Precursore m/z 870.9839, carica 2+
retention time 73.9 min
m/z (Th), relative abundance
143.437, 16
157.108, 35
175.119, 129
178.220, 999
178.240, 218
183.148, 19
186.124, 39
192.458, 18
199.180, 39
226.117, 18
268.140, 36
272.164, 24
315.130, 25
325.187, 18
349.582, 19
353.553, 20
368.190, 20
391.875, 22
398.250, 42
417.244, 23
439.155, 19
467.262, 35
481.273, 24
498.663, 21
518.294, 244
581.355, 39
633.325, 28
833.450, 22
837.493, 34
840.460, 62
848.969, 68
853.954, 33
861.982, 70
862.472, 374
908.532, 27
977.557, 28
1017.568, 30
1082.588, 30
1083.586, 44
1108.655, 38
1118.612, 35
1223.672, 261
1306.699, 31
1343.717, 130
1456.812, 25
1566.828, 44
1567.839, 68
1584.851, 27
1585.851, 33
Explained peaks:
175.119 → y1
417.244 → y3
518.294 → y4
633.325 → y5
833.450 → y7
1017.568 → y9
1118.612 → y10
1343.717 → y12
1456.812 → y13
1584.851 → y14
398.250 → b3
837.493 → b7
908.532 → b8
1108.655 → b10
1223.672 → b11
1566.828 → b14
157.108 → y1-H2O
1567.839 → y14-NH3
268.140 → b2-NH3
977.557 → b9-H2O
1306.699 → b12-H2O
861.982 → p-H2O^2
862.472 → p-NH3^2
226.117 → int PQ
467.262 → int QIPQ
1585.851 → y14 iso1
Hits:
1. RQIPQTLASIDTLER: firm, 99%
Formula: C74H129N23O25
Theoretical neutral mass: 1739.9530 Da
Error: +0.1 ppm
Share of listed intensity explained: 50%
Residues the ladder does not order: P4-Q5, S9-I10, L13-E14

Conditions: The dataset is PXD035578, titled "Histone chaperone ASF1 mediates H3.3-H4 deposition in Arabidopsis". Organism: Arabidopsis thaliana. Sample conditions: strain: Col-0; method: IP-MS, 140 min gradient, Orbitrap. Cleavage enzyme: trypsin. The peptide ions were fragmented by HCD.